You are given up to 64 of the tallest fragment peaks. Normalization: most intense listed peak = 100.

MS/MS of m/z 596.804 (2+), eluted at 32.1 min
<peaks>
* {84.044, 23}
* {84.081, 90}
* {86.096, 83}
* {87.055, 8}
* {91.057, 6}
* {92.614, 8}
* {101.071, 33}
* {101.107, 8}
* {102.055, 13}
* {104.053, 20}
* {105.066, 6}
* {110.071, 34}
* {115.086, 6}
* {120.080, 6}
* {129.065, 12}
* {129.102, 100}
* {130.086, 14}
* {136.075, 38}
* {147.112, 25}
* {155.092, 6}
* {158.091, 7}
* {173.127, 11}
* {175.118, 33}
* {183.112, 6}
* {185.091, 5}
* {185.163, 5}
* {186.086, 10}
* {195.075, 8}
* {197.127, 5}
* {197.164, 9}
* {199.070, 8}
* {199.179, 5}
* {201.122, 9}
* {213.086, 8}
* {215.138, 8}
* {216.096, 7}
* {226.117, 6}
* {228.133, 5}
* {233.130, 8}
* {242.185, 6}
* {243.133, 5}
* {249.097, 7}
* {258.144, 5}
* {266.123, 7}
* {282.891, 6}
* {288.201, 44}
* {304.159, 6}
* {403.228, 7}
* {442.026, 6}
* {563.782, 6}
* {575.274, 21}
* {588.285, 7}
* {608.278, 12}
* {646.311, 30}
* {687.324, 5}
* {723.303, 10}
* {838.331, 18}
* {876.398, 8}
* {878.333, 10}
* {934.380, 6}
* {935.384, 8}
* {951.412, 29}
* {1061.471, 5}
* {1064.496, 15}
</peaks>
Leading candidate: KLIDDTNMSR 0.99
PTMs: none | Chemical formula: C48H85N15O18S | Calculated mass: 1191.5918 Da | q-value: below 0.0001 | Source protein: Keratin 18a, tandem duplicate 1 (LOC115585319, A0A671U6B7) | Protein positions: 188-197 | Protein's organism: Sparus aurata | Residues the ladder does not order: T6-S9
Fragment matches: {"84.081": "immonium K-NH3", "86.096": "immonium L/I", "87.055": "immonium N", "101.107": "a1", "104.053": "immonium M", "158.091": "y1-NH3", "175.118": "y1", "242.185": "b2", "588.285": "prec-NH3^2", "608.278": "y5", "723.303": "y6", "838.331": "y7", "934.380": "y8-NH3", "951.412": "y8", "1064.496": "y9"}

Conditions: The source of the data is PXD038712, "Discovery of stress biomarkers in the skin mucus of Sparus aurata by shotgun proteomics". Species: Sparus aurata. Gilthead seabream were exposed to mild and more intense levels of different stressors (overcrowding, repeated net-handling, hypoxia) in triplicate tanks, with four fish per tank sampled. Skin mucus proteomes were profiled by shotgun proteomics to find minimally invasive stress biomarkers and stress-related pathway changes. Experimental condition: material: skin mucus; treatment: hypoxia. Protease used: trypsin. The mass spectrometer was Q Exactive.